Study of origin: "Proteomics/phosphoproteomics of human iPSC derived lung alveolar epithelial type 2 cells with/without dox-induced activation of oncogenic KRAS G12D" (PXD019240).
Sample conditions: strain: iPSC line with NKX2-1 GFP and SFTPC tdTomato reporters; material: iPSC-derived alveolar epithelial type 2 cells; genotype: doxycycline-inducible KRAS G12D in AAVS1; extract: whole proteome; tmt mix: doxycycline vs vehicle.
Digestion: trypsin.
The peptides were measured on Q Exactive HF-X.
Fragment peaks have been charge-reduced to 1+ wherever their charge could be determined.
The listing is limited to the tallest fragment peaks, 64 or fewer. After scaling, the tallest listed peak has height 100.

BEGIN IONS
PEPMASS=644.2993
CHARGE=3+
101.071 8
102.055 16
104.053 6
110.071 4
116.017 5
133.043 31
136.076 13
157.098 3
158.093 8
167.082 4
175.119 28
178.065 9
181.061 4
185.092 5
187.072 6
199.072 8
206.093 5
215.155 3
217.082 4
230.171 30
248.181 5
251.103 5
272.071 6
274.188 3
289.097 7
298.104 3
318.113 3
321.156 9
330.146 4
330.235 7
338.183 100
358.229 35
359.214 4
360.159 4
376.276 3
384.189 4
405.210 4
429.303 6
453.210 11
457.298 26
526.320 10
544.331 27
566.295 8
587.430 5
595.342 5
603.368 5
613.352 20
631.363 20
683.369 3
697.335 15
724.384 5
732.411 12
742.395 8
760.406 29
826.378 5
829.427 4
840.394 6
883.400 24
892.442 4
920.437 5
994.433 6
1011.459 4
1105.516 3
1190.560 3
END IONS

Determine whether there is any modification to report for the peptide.
Yes. Modification list: a TMT 6/10/11-plex tag on the N-terminus and carbamidomethylation on C6.

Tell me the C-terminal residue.
Residue: arginine (R).

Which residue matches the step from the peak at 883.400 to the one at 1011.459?
A difference of 128.059 is observed; it matches glutamine (Q), residue mass 128.059.

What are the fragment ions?
175.119 -> y1, 338.183 -> y2, 453.210 -> y3, 566.295 -> y4, 697.335 -> y5, 826.378 -> y6, 883.400 -> y7, 1011.459 -> y8, 358.229 -> b1, 457.298 -> b2, 544.331 -> b3, 631.363 -> b4, 760.406 -> b5, 920.437 -> b6, 1105.516 -> b8, 158.093 -> y1-NH3, 321.156 -> y2-NH3, 994.433 -> y8-NH3, 526.320 -> b3-H2O, 613.352 -> b4-H2O, 742.395 -> b5-H2O, 330.235 -> a1, 429.303 -> a2, 603.368 -> a4, 732.411 -> a5, 892.442 -> a6, 187.072 -> internal GE, 199.072 -> internal SE-H2O, 217.082 -> internal SE, 289.097 -> internal C[Carbamidomethyl]Q, 318.113 -> internal GEM, 360.159 -> internal MLD, 101.071 -> Imm-Q, 102.055 -> Imm-E, 104.053 -> Imm-M, 133.043 -> Imm-C(cam), 136.076 -> Imm-Y, 230.171 -> cleaved tag

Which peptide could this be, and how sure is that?
[TMT6plex]-QVSSEC[Carbamidomethyl]QGEMLDYR (0.99)

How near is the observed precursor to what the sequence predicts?
Calculation gives m/z 644.2994, hence an error of -0.1 ppm.

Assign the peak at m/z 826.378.
The peak at m/z 826.378 belongs to y6, i.e. the last 6 residues (EMLDYR), charge 1+.

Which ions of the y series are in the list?
y1, y2, y3, y4, y5, y6, y7 and y8.

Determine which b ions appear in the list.
b1, b2, b3, b4, b5, b6 and b8.